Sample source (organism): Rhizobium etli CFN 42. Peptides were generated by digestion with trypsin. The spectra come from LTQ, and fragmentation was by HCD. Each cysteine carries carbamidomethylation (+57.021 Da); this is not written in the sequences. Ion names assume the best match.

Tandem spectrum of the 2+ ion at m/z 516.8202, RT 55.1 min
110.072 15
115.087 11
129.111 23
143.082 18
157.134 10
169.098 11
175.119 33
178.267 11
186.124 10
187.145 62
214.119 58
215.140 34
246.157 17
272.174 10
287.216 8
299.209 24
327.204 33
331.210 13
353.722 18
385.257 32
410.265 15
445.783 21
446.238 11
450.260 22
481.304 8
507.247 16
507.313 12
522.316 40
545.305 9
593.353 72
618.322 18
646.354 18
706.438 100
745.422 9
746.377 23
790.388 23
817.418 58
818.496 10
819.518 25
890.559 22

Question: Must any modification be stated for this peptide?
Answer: No modification to report.

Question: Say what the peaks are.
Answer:
175.119	y1
385.257	y3
522.316	y4
593.353	y5
706.438	y6
353.722	y6++
819.518	y7
410.265	y7++
890.559	y8
445.783	y8++
481.304	y9++
143.082	b2
214.119	b3
327.204	b4
115.087	a2
186.124	a3
299.209	a4
110.072	H immonium

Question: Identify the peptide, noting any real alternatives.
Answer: AAAIIAHPLR (confidence 99%)

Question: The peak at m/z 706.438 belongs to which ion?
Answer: The peak at m/z 706.438 is y6: the last 6 residues (IAHPLR), charge 1+.

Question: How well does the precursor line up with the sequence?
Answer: With a calculated m/z of 516.8193, the error comes to +1.8 ppm.

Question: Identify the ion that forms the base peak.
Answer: For m/z 706.438, the assignment is y6: the last 6 residues (IAHPLR), charge 1+.

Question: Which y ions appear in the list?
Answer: y1, y3, y4, y5, y6, y7, y8 and y9.